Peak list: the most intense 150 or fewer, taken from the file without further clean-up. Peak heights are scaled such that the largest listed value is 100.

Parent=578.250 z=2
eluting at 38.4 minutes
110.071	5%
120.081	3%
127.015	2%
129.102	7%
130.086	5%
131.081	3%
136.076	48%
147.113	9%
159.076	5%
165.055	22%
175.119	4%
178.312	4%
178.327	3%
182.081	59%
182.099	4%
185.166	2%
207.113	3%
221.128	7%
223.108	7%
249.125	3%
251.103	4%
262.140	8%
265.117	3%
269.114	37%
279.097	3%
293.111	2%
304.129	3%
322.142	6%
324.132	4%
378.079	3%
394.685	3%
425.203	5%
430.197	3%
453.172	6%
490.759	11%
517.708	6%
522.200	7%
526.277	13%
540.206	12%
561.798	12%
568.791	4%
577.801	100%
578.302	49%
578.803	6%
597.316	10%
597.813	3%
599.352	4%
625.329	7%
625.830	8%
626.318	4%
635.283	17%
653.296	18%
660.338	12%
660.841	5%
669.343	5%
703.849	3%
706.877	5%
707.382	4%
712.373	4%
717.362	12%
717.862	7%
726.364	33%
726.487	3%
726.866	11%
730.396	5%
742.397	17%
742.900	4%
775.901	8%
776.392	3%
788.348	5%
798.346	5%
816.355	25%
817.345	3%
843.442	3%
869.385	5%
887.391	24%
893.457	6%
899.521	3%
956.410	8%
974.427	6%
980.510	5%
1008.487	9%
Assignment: ADHESIYASY - confident
Calculated monoisotopic mass: 1154.4880 Da | Bonds covered: 7 of 9 | Cleavage: one end was not made by the enzyme
Peak assignments: 110.071 immonium H; 136.076 immonium Y; 159.076 a2+; 182.081 y1+; 251.103 y2-H2O+; 269.114 y2+; 322.142 y3-H2O+; 324.132 b3+; 453.172 b4+; 522.200 b5-H2O+; 540.206 b5+; 635.283 b6-H2O+; 653.296 b6+; 798.346 b7-H2O+; 816.355 b7+; 869.385 b8-H2O+; 887.391 b8+; 956.410 b9-H2O+; 974.427 b9+

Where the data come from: The study's record names Yarrowia lipolytica and Rhodotorula toruloides. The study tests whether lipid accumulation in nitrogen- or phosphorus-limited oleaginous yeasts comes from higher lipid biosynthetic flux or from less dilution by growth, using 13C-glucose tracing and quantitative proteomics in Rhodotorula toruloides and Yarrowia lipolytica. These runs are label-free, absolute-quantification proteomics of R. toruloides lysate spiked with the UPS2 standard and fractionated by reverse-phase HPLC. Experimental condition: strain: IFO0880; material: cells; method: label-free data-dependent acquisition, Orbitrap Fusion Lumos. Enzymatic digestion was performed using trypsin. Fragmentation type: HCD.